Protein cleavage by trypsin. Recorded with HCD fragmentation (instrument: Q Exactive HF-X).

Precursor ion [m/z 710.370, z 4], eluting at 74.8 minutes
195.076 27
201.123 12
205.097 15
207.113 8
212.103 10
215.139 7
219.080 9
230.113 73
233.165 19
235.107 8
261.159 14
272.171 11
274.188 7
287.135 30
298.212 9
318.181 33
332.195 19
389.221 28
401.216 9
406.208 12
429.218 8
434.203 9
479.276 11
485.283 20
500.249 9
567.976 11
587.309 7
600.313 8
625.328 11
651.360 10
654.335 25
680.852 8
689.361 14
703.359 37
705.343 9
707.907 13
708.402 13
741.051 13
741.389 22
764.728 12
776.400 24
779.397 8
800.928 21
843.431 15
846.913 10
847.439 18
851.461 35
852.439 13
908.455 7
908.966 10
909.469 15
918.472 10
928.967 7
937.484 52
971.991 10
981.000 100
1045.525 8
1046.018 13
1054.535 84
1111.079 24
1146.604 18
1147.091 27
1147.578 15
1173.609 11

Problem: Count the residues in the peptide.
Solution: It has 26 residues.

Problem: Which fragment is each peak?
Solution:
332.20: y(3) +NAK
479.28: y(8)++
1173.61: y(10) +SE
587.31: y(10)++
651.36: y(11)++ +K
707.91: y(12)++ +I
800.93: y(14)++ +GE
851.46: y(15)++ +T
567.98: y(15)+++
908.97: y(16)++ +D
937.48: y(17)++ +G
625.33: y(17)+++
981.00: y(18)++ +S
654.34: y(18)+++
1054.54: y(19)++ +F
703.36: y(19)+++
1111.08: y(20)++ +L
741.05: y(20)+++
1146.60: y(21)++ +A
764.73: y(21)+++
230.11: b(2) +TQ
287.14: b(3) +G
434.20: b(4) +F
201.12: y(2)-NH3
928.97: y(17)-NH3++
971.99: y(18)-H2O++
1045.53: y(19)-H2O++
1046.02: y(19)-NH3++
212.10: b(2)-H2O
600.31: b(6)-H2O
406.21: a(4)
205.10: int. GF
207.11: int. FS-CO
233.17: int. FL-CO
235.11: int. FS
261.16: int. FL
298.21: int. LAL
318.18: int. GFL
389.22: int. GFLA
741.39: y(20)+++ isotope
909.47: y(16)++ isotope

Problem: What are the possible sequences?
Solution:
  TQGFLALFSGDTGEIKSEVREQINAK	99%

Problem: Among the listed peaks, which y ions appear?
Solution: y3, y8, y10, y11, y12, y14, y15, y16, y17, y18, y19, y20 and y21.

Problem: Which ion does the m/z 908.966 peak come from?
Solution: The m/z 908.966 peak is y(16)++, meaning the last 16 residues (DTGEIKSEVREQINAK), charge 2+.

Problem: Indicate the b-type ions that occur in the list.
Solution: b2, b3 and b4.